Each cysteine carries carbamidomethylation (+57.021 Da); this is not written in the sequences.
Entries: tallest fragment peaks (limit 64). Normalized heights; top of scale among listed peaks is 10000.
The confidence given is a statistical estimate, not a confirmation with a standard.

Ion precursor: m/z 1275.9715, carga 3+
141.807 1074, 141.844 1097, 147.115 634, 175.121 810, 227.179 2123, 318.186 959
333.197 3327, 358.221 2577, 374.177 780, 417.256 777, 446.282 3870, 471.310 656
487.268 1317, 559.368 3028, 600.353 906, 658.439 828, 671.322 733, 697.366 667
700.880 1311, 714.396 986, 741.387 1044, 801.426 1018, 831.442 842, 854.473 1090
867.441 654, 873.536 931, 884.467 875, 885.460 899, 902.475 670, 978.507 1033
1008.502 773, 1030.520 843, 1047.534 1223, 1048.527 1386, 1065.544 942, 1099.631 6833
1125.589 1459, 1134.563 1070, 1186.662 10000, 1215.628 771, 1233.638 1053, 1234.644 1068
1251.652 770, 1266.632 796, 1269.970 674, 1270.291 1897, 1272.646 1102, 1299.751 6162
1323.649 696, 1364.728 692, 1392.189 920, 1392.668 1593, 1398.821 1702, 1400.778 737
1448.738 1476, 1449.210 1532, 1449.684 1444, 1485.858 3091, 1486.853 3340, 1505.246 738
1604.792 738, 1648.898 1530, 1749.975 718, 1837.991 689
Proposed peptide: GTGMSALAQILHDEGETVQGSDIDKFFFTQNALER [probable]
PTMs: none
Formula: C166H257N45O57S
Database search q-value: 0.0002
Protein match: UDP-N-acetylmuramate--L-alanine ligase (murC, A0A1D2KZZ0)
Taxon: Brochothrix thermosphacta
Residues the ladder does not order: G1-L7, A8-Q9, I10-H12, D13-V18, Q19-D24, T29-A32, L33-E34
Annotation:
m/z 175.121: y1 +R
m/z 417.256: y3 +LE
m/z 831.442: y7
m/z 978.507: y8 +F
m/z 1125.589: y9 +F
m/z 1272.646: y10 +F
m/z 700.880: y11++ +K
m/z 1008.502: y17++
m/z 1323.649: y23++
m/z 1505.246: y26++ +ILH
m/z 1604.792: y28++ +AQ
m/z 671.322: b8-H2O
m/z 1269.970: precursor-H2O+++
m/z 1270.291: precursor-NH3+++
Another precursor seems to contribute: ILMLENSTYSVISPESGAVILWK [z=2] - y1 147.115, b2 227.179, y2 333.197, b3 358.221, y3 446.282, y4 559.368, y5 658.439, b6 714.396, b7 801.426, b8 902.475, b9 1065.544, y10 1099.631, y11 1186.662, y12 1299.751, b12 1364.728, y13 1398.821

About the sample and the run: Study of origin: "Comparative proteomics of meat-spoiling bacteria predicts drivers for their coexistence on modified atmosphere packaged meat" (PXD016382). The protease used was trypsin. These are HCD spectra acquired on Q Exactive HF-X.